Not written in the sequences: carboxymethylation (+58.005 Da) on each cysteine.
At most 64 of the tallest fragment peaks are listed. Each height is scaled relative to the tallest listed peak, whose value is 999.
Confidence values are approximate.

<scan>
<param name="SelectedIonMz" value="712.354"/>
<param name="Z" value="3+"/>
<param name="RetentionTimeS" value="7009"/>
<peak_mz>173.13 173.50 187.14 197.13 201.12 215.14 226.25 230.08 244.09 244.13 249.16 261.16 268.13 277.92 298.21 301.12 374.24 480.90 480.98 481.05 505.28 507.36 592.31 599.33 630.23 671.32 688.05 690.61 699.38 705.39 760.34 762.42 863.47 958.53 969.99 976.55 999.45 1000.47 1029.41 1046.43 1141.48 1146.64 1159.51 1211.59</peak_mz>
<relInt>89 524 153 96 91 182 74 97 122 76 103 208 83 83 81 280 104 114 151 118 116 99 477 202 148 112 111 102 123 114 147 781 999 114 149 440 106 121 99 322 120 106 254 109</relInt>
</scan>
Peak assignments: 261.16 is y2 +NK, 374.24 is y3 +L, 505.28 is y4 +M, 592.31 is y5 +S, 762.42 is y7 +GI, 863.47 is y8 +T, 976.55 is y9 +L, 244.09 is b2 +DQ, 301.12 is b3 +G, 760.34 is b7, 1046.43 is b10 +NDG, 1159.51 is b11 +L, 244.13 is y2-NH3, 1029.41 is b10-NH3, 173.13 is internal IS-CO, 187.14 is internal LT-CO, 197.13 is internal LT-H2O, 201.12 is internal IS, 215.14 is internal LT, 230.08 is internal ND
Hits:
- DQGMTNINDGLLTGISMLNK, high
Modifications: none | Elemental formula: C88H151N25O32S2 | Theoretical neutral mass: 2134.0398 Da | Bond coverage: 11 of 19 | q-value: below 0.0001 | Neutral mass: 2134.040 Da | Residues the ladder does not order: D1-Q2, M4-I7, N8-G10, G14-I15, N19-K20

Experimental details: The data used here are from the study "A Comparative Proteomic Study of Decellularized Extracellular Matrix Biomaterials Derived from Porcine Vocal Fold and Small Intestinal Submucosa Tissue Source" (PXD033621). The sample was sourced from Sus scrofa. The sample: material: vocal fold; treatment: decellularized. The digestion used trypsin. The mass spectrometer was Orbitrap Fusion.